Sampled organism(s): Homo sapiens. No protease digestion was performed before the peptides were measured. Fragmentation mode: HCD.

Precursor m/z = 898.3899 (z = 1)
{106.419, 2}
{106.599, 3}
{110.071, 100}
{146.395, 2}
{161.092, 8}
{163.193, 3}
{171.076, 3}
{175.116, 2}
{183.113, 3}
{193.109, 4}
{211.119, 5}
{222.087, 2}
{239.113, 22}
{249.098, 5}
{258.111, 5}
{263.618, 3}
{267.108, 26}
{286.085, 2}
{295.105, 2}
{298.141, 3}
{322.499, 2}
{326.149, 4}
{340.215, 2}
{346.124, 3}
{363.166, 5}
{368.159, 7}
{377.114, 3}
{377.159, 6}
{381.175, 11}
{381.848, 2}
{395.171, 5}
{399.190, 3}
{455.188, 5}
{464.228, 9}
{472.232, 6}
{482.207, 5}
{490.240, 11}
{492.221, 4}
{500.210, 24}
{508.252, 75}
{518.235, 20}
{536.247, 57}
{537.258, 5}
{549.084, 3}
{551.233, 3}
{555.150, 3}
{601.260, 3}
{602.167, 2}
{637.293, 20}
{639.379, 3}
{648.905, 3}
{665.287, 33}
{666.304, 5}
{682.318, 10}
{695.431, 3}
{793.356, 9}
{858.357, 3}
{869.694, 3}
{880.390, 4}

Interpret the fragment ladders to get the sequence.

Taking the precursor at m/z 898.3899 with its charge of 1+, we get a neutral mass of 897.383 Da.

Start at 1.007 (a proton) and follow the b series from the N-terminus:
b(n) 298.141: +297.134 = residues not identified by this step
b(n) 399.190: +101.049 = T
b(n) 536.247: +137.057 = H
b(n) 665.287: +129.040 = E
b(n) 793.356: +128.069 = Q
Beyond the last b ion, up to the whole peptide (MH+, less water): 87.02 = S

That gives [297.134]THEQS; these steps do not settle the rest.

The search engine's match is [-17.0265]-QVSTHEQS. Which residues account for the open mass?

297.134 = [-17.0265]-QVS (calculated 297.132)
Total: 897.383 Da calculated, 897.383 Da from the precursor.

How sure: near certain, 99%
Peak annotations: immonium H at 110.071, a(2) at 183.113, internal-TH-CO at 211.119, internal-TH at 239.113, internal-HE-H2O at 249.098, internal-EQ at 258.111, internal-HE at 267.108, b(3) at 298.141, internal-STH at 326.149, internal-THE at 368.159, internal-HEQ-H2O at 377.159, b(4)-H2O at 381.175, internal-HEQ at 395.171, b(4) at 399.190, internal-STHE at 455.188, y(4)-H2O at 482.207, y(4) at 500.210, a(5) at 508.252, b(5)-H2O at 518.235, b(5) at 536.247, y(5) at 601.260, a(6) at 637.293, b(6) at 665.287, b(7) at 793.356, precursor-H2O at 880.390